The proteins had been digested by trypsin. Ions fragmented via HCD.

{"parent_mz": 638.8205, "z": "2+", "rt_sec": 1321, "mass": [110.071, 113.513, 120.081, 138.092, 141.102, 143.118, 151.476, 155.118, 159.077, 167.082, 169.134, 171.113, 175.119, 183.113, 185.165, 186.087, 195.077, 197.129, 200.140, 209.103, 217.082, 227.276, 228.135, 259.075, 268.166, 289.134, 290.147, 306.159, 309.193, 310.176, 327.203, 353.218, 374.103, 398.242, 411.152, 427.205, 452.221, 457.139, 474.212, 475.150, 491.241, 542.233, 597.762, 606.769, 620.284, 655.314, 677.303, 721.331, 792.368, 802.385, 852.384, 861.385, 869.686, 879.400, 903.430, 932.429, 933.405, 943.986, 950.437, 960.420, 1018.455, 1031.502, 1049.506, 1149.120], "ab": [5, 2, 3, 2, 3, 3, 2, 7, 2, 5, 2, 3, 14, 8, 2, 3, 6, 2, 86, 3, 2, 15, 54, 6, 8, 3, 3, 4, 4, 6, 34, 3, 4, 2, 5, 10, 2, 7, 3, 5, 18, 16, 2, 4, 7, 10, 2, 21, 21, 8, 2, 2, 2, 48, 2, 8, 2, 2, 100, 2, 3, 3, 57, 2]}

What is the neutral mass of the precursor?
1275.626 Da; that is (m/z − 1.00728) times 2.

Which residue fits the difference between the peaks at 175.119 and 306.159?
The distance between the peaks is 131.040, which fits the residue mass of methionine (M), 131.040.

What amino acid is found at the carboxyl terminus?
Arginine (R).

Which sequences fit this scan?
NLVASATEGQMR (confidence 99%)

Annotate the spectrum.
| m/z | ion |
|---|---|
| 175.119 | y1 |
| 306.159 | y2 |
| 491.241 | y4 |
| 620.284 | y5 |
| 721.331 | y6 |
| 792.368 | y7 |
| 879.400 | y8 |
| 950.437 | y9 |
| 1049.506 | y10 |
| 228.135 | b2 |
| 327.203 | b3 |
| 398.242 | b4 |
| 289.134 | y2-NH3 |
| 474.212 | y4-NH3 |
| 861.385 | y8-H2O |
| 932.429 | y9-H2O |
| 933.405 | y9-NH3 |
| 1031.502 | y10-H2O |
| 309.193 | b3-H2O |
| 310.176 | b3-NH3 |
| 200.140 | a2 |
| 143.118 | int VA-CO |
| 159.077 | int AS |
| 171.113 | int VA |
| 186.087 | int GQ |

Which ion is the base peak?
Peak at m/z 950.437, assigned y9: the last 9 residues (ASATEGQMR), charge 1+.

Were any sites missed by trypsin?
None present.